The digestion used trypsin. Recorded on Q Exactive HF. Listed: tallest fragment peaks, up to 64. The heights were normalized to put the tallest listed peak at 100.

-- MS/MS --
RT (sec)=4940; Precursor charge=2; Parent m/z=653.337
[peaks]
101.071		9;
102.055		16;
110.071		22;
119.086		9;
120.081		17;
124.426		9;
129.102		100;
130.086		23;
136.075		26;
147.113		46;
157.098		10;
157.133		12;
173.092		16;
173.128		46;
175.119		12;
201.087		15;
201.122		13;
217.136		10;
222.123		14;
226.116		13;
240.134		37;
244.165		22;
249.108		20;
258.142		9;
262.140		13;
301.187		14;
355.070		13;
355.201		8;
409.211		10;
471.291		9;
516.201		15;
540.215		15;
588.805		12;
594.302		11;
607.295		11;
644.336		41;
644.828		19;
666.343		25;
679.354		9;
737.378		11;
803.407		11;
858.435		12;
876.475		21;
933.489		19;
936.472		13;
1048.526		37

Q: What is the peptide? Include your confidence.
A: EKDGPLGSLFDK
Est. probability: 99%

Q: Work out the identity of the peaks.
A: y1-H2O (129.102); y1 (147.113); parent-H2O^2 (644.336); y10 (1048.526); b2-H2O (240.134); y6 (666.343); y1-NH3 (130.086); y8 (876.475); y9 (933.489); parent-NH3^2 (644.828); immonium F (120.081); a1 (102.055); y2 (262.140); y3 (409.211); b7-H2O (679.354); b2 (258.142)